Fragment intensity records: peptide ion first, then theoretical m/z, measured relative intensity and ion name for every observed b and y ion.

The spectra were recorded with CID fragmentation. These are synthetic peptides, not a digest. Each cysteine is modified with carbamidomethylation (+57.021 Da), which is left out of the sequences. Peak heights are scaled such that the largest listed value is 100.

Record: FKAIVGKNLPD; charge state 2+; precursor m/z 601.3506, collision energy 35
231.0975	49	y2
276.1707	20	b2
322.1741	2	y6++
344.1816	5	y3
347.2078	8	b3
372.7420	2	b7++
428.2504	4	y8++
429.7634	2	b8++
458.2245	5	y4
460.2918	23	b4
463.7689	5	y9++
486.3055	18	b9++
527.8164	13	y10++
534.8318	71	b10++
559.3602	36	b5
586.3195	36	y5
616.3817	4	b6
643.3409	42	y6
742.4094	50	y7
744.4767	9	b7
855.4935	21	y8
858.5196	5	b8
926.5306	44	y9
971.6036	100	b9
1054.6255	2	y10
1068.6564	2	b10

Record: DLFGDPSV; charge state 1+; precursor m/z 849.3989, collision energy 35
302.1711	57	y3
376.1867	3	b3
417.1980	11	y4
433.2082	2	b4
474.2195	5	y5
548.2351	100	b5
621.2878	34	y6
645.2878	8	b6
732.3199	77	b7
734.3719	2	y7

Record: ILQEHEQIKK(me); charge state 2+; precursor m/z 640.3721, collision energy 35
227.1754	11	b2
289.2234	14	y2
355.2340	12	b3
398.7374	11	y6++
402.3075	15	y3
439.7220	3	b7++
463.2587	7	y7++
484.2766	15	b4
496.2640	2	b8++
527.2880	56	y8++
530.3661	22	y4
560.3115	3	b9++
583.8300	87	y9++
621.3355	21	b5
659.4086	30	y5
750.3781	33	b6
796.4676	88	y6
878.4366	39	b7
925.5101	73	y7
991.5208	100	b8
1053.5687	41	y8
1119.6157	2	b9
1166.6528	2	y9

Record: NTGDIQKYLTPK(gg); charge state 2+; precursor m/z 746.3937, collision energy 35
261.1557	9	y1
358.2085	100	y2
388.1463	2	b4
459.2562	22	y3
460.7273	11	b8++
501.2303	2	b5
572.3402	2	y4
616.3195	1	b11++
629.2889	4	b6
638.8484	2	y10++
689.3723	16	y11++
735.4036	3	y5
757.3839	2	b7
863.4985	6	y6
920.4472	5	b8
991.5571	6	y7
1033.5312	26	b9
1104.6411	3	y8
1134.5790	91	b10
1231.6317	2	b11
1276.6896	1	y10

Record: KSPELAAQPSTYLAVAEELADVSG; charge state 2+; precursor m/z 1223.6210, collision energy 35
442.2296	2	b4
448.2038	1	y5
555.3137	5	b5
561.2878	2	y6
626.3508	9	b6
690.3304	2	y7
693.8668	2	b13++
697.3879	26	b7
729.3854	6	b14++
778.9196	4	b15++
814.4381	3	b16++
819.3730	4	y8
825.4465	100	b8
878.9594	8	b17++
890.4102	6	y9
922.4993	4	b9
943.4807	11	b18++
989.4786	3	y10
1000.0228	10	b19++
1009.5313	5	b10
1035.5413	21	b20++
1060.5157	5	y11
1093.0548	21	b21++
1110.5790	15	b11
1142.5890	80	b22++
1173.5997	3	y12
1186.1050	41	b23++
1273.6423	10	b12
1336.6631	2	y13
1386.7263	16	b13
1457.7634	15	b14
1524.7428	1	y15
1556.8319	34	b15
1621.7955	41	y16
1627.8690	10	b16
1749.8541	5	y17
1756.9116	5	b17
1820.8912	2	y18
1885.9542	4	b18
1891.9283	1	y19
1999.0382	2	b19

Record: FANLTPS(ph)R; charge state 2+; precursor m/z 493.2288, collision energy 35
175.1190	10	y1
219.1128	41	b2
327.1545	4	y5++
333.1557	36	b3
342.1173	18	y2
384.1760	17	y6++
419.6946	11	y7++
439.1701	84	y3
446.2398	88	b4
540.2178	100	y4
547.2875	68	b5
644.3402	6	b6
653.3018	19	y5
767.3447	58	y6
811.3386	3	b7
838.3818	8	y7